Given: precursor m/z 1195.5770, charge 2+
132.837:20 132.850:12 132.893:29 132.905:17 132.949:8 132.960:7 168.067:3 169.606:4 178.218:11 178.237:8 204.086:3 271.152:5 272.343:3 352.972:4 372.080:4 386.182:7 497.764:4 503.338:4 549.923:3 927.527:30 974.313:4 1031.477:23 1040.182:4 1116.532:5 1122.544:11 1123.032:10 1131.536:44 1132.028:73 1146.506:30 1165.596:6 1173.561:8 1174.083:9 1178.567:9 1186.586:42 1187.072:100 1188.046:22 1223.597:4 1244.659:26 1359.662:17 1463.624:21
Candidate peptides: {"NRDFVHFDDTSEPPTETVRK": 0.90}
Modified residues: none
Elemental formula: C103H156N30O36
Calculated monoisotopic mass: 2389.1299 Da
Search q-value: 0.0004
Protein's organism: Bos taurus
Observed mass: 2389.139 Da
Order not fixed by the main ion series: N1-R2, F4-D8, T10-E12, P13-E16, T17-R19
Fragment matches: 1187.072 (parent-NH3^2); 1186.586 (parent-H2O^2); 927.527 (y8); 1146.506 (b9); 1244.659 (y11); 1031.477 (b8); 1463.624 (b12); 1359.662 (y12); 1122.544 (b19^2); 386.182 (b3); 271.152 (b2); 503.338 (y4)

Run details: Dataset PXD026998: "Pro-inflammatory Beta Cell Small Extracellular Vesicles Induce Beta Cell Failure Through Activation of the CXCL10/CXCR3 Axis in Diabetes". Species: Mus musculus. Recorded for this sample: strain: MIN6; material: small extracellular vesicles from beta cells; treatment: pro-inflammatory cytokines. Digestion enzyme: trypsin. Fragmentation was carried out by HCD, with Orbitrap Fusion Lumos as the instrument.